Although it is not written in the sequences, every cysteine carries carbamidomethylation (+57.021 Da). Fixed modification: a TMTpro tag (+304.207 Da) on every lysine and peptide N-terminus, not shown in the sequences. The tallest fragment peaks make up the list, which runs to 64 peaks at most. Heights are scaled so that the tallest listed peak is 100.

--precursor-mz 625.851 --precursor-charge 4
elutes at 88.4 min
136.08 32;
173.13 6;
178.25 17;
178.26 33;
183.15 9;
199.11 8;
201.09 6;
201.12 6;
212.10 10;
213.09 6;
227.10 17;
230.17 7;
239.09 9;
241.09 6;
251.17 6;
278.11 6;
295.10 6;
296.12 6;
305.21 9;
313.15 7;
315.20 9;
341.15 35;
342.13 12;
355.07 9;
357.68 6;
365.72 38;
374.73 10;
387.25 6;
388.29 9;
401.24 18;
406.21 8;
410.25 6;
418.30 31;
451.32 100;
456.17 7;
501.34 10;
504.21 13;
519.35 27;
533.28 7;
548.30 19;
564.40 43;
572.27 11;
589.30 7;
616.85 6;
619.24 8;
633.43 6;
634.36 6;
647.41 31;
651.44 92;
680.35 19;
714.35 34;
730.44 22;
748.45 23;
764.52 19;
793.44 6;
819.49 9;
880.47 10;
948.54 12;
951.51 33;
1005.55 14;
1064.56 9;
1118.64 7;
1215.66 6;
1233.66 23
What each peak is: 136.08 (immonium Y); 173.13 (internal LS-CO); 199.11 (internal PE-CO); 201.09 (internal AE); 201.12 (internal LS); 213.09 (internal DP); 227.10 (internal PE); 278.11 (internal NY); 305.21 (intact tag); 341.15 (internal PEN); 342.13 (internal DPE); 418.30 (b(1)); 451.32 (y(1)); 456.17 (internal DPEN); 501.34 (b(2)-H2O); 504.21 (internal PENY); 519.35 (b(2)); 564.40 (y(2)); 633.43 (y(3)-H2O); 634.36 (y(8)(2+)); 647.41 (b(3)); 651.44 (y(3)); 730.44 (b(4)-H2O); 748.45 (b(4)); 764.52 (y(4)); 819.49 (b(5)); 948.54 (b(6)); 1005.55 (b(7)); 1118.64 (b(8)); 1215.66 (b(9)-H2O); 1233.66 (b(9))
Putative peptide: ITQTAEGLDPENYLSIK
Conf.: 99%
Also possible: none
Modifications: only the fixed ones
Monoisotopic mass: 2499.3718 Da
Intensity explained: 62%
Bond coverage: 13 of 16
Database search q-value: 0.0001
Order not shown by the fragments: P10-Y13

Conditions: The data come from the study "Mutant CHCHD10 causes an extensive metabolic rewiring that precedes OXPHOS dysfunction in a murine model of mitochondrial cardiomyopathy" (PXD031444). Sample from Mus musculus. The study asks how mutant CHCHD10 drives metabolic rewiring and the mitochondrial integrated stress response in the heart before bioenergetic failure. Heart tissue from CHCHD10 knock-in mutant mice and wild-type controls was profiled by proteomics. Sample conditions: material: heart. The protease here was trypsin. Spectra were acquired by HCD fragmentation; the instrument was Orbitrap Fusion Lumos.